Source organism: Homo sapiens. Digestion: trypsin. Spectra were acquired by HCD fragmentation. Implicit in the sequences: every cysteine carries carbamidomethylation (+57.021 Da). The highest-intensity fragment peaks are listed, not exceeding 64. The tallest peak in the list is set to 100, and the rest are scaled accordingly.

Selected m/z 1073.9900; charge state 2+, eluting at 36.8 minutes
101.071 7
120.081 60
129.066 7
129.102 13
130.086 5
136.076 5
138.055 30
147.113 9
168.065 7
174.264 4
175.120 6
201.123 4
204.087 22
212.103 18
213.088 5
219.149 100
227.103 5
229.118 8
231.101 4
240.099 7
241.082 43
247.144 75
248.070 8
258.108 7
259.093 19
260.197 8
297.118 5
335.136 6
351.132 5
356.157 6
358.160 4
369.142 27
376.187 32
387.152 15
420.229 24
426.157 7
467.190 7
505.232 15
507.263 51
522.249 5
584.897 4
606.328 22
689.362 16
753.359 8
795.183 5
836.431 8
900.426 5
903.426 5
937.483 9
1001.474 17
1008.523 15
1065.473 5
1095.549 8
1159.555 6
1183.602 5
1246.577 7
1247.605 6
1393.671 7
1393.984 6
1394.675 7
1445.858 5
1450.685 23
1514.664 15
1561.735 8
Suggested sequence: FVEEQGPNSSATFM(ox)VSCLK
Assignment confidence: 0.99
PTMs: oxidation on M14; Molecular formula: C92H143N23O32S2; Protein match: Gem-associated protein 4 (GEMIN4, P57678); Order taken from the database: F1-V2, Q5-N8, S10-A11
Peak labels:
101.071,imm. Q
120.081,imm. F
129.102,y1-H2O
130.086,y1-NH3
147.113,y1
201.123,internal-VE-CO
212.103,internal-PN
219.149,a2
229.118,internal-VE
240.099,internal-EQ-H2O
241.082,internal-EE-H2O
247.144,b2
248.070,internal-SC
258.108,internal-EQ
259.093,internal-EE
260.197,y2
356.157,internal-GPNS
358.160,internal-VEE
369.142,internal-EEQ-H2O
376.187,b3
387.152,internal-EEQ
420.229,y3
505.232,b4
507.263,y4
606.328,y5
689.362,y6-CH4SO
753.359,y6
836.431,y7-CH4SO
900.426,y7
937.483,y8-CH4SO
1001.474,y8
1008.523,y9-CH4SO
1065.473,parent-NH3++
1095.549,y10-CH4SO
1159.555,y10
1246.577,y11
1393.671,y13-CH4SO
1394.675,y13-CH4SO iso1